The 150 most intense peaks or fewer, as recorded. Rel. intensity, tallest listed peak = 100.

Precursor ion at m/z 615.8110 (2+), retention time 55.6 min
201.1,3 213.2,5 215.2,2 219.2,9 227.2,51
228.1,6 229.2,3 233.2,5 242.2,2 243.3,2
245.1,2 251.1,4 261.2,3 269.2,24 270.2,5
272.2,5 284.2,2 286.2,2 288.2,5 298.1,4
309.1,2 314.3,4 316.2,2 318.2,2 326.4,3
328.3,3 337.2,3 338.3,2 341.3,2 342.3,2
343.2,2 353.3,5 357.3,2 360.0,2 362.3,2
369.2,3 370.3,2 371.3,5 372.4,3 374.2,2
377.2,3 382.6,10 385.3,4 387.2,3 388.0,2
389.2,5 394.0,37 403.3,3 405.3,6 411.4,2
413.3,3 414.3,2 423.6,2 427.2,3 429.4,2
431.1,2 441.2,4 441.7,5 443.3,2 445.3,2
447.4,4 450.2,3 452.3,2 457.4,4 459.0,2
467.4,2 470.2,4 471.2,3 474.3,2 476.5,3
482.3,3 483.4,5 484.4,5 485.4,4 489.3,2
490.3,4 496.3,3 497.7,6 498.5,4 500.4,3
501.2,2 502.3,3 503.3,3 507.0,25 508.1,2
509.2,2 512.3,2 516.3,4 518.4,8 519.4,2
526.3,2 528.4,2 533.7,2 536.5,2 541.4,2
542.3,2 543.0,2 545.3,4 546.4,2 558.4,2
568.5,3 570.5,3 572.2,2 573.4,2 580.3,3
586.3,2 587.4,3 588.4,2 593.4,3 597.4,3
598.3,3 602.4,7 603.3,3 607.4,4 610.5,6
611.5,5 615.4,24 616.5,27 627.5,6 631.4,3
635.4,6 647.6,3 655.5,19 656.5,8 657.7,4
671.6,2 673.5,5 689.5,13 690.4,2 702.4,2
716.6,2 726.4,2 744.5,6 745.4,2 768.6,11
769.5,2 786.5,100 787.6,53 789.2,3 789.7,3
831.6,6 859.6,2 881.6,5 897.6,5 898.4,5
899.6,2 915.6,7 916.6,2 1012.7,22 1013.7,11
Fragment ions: 269.2 -> y2 +HI, 382.6 -> y3 +L, 545.3 -> y4 +Y, 689.5 -> y6 +SG, 786.5 -> y7 +P, 394.0 -> y7^2+, 1012.7 -> y9 +PE, 507.0 -> y9^2+, 219.2 -> b2 +FA, 445.3 -> b4 +PE, 768.6 -> y7-H2O, 690.4 -> y6 isotope, 769.5 -> y7-H2O isotope, 787.6 -> y7 isotope, 1013.7 -> y9 isotope
Best hit: FAPEPSGYLHI
Reliability: 99%
Mods: none; Calculated mass: 1229.6081 Da; Error: -0.5 ppm; Matched intensity: 37%; Bonds covered: 6 of 10; Measured neutral mass: 1229.607 Da; Cleavage: one end was not made by the enzyme

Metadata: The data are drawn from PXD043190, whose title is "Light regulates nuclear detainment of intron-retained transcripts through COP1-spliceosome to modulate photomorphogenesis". The material is from Arabidopsis thaliana. Proteins were digested with trypsin. Spectra were acquired by HCD fragmentation; the instrument was Orbitrap Fusion. Fragment tolerance: 0.5 m/z.